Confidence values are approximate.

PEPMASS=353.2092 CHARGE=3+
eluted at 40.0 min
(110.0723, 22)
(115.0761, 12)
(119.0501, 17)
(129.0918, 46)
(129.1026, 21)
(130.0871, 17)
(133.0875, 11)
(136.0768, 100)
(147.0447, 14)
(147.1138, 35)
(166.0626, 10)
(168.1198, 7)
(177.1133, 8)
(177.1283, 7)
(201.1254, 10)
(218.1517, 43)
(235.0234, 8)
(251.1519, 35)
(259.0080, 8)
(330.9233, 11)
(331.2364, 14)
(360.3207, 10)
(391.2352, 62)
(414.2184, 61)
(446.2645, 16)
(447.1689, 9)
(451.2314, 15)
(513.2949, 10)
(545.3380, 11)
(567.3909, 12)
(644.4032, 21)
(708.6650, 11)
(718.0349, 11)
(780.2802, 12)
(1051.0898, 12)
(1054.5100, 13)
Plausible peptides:
- YIHVVDLAK [very high]
Modified residues: none; Cleavages seen: 7 of 8; Protein: UDP-glucose 4-epimerase (GALE, Q14376); Protein positions: 241-249; Taxon: Homo sapiens; Stretches of unproven order: Y1-I2
Annotation:
(110.0723, 22) Imm-H
(115.0761, 12) none
(119.0501, 17) none
(129.0918, 46) none
(129.1026, 21) y1-H2O+
(130.0871, 17) y1-NH3+
(133.0875, 11) none
(136.0768, 100) Imm-Y
(147.0447, 14) none
(147.1138, 35) y1+
(166.0626, 10) none
(168.1198, 7) none
(177.1133, 8) none
(177.1283, 7) none
(201.1254, 10) y2-NH3+
(218.1517, 43) y2+
(235.0234, 8) none
(251.1519, 35) IH internal
(259.0080, 8) none
(330.9233, 11) none
(331.2364, 14) y3+
(360.3207, 10) none
(391.2352, 62) y7++
(414.2184, 61) b3+
(446.2645, 16) y4+
(447.1689, 9) none
(451.2314, 15) HVVD internal
(513.2949, 10) none
(545.3380, 11) y5+
(567.3909, 12) none
(644.4032, 21) y6+
(708.6650, 11) none
(718.0349, 11) none
(780.2802, 12) none
(1051.0898, 12) none
(1054.5100, 13) none

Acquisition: The sample under study is from Homo sapiens. Fragmentation technique: HCD.